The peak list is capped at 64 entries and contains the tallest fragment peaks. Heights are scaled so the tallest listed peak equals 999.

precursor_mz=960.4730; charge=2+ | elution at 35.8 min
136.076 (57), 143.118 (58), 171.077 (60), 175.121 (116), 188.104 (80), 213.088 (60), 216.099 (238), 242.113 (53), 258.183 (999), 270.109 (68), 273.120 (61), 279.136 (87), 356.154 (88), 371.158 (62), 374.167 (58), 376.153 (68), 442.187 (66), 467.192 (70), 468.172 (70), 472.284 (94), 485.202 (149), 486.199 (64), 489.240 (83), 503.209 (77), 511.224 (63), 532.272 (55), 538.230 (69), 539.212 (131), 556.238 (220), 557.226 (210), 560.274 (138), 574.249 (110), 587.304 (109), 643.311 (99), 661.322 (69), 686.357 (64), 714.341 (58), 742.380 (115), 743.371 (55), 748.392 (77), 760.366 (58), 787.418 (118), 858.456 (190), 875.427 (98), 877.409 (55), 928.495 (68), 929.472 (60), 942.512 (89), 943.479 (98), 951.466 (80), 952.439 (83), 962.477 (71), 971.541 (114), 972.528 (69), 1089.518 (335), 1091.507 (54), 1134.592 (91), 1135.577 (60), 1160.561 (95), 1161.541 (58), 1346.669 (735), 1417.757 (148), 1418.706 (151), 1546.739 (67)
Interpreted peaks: -
Proposed peptide: unassigned

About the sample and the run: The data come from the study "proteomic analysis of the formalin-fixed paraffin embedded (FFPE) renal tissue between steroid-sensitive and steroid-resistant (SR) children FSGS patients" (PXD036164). The sample analysed here came from Homo sapiens. Conditions of this sample: material: kidney biopsy, formalin-fixed paraffin-embedded; clinical group: focal segmental glomerulosclerosis (children). Protease used: trypsin. Acquisition details: instrument Q Exactive HF, fragmentation HCD.